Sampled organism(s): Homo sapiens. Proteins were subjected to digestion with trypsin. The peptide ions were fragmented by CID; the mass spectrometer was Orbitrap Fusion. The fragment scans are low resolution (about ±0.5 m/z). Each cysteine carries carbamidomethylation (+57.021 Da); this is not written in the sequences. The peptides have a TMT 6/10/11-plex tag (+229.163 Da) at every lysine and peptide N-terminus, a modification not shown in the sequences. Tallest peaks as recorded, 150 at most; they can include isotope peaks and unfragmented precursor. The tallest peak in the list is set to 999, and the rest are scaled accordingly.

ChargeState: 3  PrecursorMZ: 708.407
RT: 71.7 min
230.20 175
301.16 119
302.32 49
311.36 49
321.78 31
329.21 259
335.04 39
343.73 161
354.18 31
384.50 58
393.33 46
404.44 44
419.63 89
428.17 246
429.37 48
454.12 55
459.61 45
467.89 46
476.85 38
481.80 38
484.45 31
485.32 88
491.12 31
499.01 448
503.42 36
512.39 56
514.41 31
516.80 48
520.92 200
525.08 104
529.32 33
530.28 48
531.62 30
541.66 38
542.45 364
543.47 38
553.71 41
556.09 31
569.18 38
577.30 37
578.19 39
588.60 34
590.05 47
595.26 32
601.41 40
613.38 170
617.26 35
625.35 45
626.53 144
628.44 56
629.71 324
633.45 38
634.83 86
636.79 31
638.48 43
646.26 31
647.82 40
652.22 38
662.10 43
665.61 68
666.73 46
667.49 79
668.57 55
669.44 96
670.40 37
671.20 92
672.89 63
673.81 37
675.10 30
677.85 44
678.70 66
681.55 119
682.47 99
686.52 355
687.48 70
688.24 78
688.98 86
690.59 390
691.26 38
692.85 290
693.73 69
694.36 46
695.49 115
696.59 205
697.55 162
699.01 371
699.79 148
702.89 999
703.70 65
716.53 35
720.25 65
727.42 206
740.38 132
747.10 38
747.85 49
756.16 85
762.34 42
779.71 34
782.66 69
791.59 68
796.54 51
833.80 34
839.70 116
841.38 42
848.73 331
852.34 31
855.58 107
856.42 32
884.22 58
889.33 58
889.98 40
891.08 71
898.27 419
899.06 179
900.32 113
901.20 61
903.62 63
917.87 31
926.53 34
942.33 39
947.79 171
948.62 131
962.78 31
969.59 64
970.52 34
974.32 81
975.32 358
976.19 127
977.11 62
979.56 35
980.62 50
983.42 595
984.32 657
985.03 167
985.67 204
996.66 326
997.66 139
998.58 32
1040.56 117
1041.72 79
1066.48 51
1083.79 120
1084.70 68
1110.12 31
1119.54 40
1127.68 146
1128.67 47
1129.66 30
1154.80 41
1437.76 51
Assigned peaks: y4 686.52 | y4^2+ 343.73 | y7 996.66 | y7^2+ 499.01 | y8 1083.79 | y8^2+ 542.45 | y10^2+ 634.83 | y11^2+ 699.01 | y12^2+ 756.16 | y14^2+ 848.73 | y15^2+ 898.27 | b1 329.21 | b4 613.38 | b5 727.42 | b6 855.58 | b7 969.59 | b7^2+ 485.32 | b8 1040.56 | b8^2+ 520.92 | b9 1127.68 | b12 1437.76 | b15^2+ 975.32 | y4-17 669.44 | a1 301.16 | b2 or b6^2+ 428.17 | y4-17 M+1 670.40 | y4 M+1 687.48 | b6 M+1 856.42 | b7 M+1 970.52 | y7 M+1 997.66 | b8 M+1 1041.72 | y8 M+1 1084.70 | b9 M+1 1128.67
Candidate peptides:
  VVNANQNASPNVPGKR - 0.99
Modified residues: only the fixed ones
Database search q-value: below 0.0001
Observed mass: 2122.199 Da